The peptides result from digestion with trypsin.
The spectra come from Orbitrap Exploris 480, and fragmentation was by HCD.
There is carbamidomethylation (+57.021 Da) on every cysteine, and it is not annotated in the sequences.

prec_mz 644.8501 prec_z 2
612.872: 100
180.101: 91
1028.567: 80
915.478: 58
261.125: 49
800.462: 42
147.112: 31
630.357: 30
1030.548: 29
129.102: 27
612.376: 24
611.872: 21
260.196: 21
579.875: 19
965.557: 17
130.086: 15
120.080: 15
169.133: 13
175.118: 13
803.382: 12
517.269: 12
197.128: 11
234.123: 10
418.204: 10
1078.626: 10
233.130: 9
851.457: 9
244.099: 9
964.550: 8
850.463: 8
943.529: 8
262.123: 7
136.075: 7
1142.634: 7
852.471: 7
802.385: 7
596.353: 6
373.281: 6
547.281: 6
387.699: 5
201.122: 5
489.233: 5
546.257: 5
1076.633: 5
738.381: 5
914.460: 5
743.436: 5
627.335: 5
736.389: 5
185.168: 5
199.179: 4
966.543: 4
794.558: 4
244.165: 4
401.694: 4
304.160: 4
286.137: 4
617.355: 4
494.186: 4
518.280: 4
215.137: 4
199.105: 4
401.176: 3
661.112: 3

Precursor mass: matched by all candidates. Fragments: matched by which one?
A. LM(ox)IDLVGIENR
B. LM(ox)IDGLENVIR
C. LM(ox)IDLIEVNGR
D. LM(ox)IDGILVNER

The answer is D, LM(ox)IDGILVNER. Number of matched b and y ions: 7 for A, 9 for B, 7 for C and 12 for D.

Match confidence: 99%
What each peak is: 175.12: y1 | 304.16: y2 | 418.20: y3 | 517.27: y4 | 630.36: y5 | 743.44: y6 | 800.46: y7 | 915.48: y8 | 1028.57: y9 | 261.13: b2 | 489.23: b4 | 546.26: b5 | 401.18: y3-NH3 | 197.13: b2-CH4SO | 233.13: a2 | 286.14: int(IDG)